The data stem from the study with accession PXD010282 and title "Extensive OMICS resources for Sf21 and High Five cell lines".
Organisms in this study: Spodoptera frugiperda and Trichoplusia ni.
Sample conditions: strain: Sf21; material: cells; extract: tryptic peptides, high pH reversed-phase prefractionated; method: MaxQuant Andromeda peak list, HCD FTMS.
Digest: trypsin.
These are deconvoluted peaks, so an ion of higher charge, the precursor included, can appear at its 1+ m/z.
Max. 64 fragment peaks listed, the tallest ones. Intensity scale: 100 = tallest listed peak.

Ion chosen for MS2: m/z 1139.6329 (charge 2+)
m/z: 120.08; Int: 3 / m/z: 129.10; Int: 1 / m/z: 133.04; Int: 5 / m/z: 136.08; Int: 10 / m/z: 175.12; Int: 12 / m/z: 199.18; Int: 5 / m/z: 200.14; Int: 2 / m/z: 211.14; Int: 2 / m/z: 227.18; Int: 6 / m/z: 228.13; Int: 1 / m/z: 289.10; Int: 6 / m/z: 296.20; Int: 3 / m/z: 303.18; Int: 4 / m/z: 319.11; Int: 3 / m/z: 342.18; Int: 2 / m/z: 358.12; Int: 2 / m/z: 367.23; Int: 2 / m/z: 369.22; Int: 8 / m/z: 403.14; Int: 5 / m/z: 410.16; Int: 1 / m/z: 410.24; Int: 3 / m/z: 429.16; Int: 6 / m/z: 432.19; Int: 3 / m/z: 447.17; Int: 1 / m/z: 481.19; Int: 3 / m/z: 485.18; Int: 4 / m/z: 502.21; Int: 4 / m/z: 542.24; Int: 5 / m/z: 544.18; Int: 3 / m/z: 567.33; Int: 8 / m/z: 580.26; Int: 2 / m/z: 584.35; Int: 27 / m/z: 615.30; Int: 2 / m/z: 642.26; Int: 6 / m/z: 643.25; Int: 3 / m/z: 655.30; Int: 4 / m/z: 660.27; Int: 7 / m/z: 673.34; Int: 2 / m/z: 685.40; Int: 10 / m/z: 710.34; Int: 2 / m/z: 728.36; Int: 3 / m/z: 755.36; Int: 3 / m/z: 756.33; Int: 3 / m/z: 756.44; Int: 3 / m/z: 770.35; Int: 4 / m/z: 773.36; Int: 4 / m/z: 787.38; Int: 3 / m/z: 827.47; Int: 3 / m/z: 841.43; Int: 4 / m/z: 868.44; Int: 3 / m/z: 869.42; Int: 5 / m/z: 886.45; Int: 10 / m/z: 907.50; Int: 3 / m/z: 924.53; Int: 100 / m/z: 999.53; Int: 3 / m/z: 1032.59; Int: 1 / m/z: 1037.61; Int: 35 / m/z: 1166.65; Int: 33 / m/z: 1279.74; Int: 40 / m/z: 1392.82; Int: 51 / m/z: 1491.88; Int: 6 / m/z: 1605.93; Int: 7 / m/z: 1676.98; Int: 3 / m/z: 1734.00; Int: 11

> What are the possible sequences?
LLSAC[Carbamidomethyl]GANVLLELPAATPALQR
Estimated probability: 0.99

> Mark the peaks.
924.53	y9
1392.82	y13
1279.74	y12
1037.61	y10
1166.65	y11
584.35	y5
175.12	y1
1734.00	y17
886.45	b9
685.40	y6
567.33	y5-NH3
1605.93	y15
1491.88	y14
289.10	internal AC[Carbamidomethyl]G
227.18	b2
133.04	immonium C(cam)
199.18	a2
869.42	b9-NH3
403.14	internal C[Carbamidomethyl]GAN
303.18	y2
770.35	b8-NH3
827.47	y8
787.38	b8
907.50	y9-NH3
868.44	b9-H2O
319.11	internal SAC[Carbamidomethyl]
432.19	internal LSAC[Carbamidomethyl]
999.53	b10
296.20	b3-H2O
756.44	y7
410.24	internal PALQ
1676.98	y16
342.18	internal GANV
367.23	b4-H2O
211.14	internal LP
673.34	b7

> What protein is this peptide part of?
Gephyrin (LOC118274458, A0A9R0DCC4, Spodoptera frugiperda), residues 575 to 596 (not unique: other genes encoding it, 1).

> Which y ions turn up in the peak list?
y1, y2, y5, y6, y7, y8, y9, y10, y11, y12, y13, y14, y15, y16 and y17.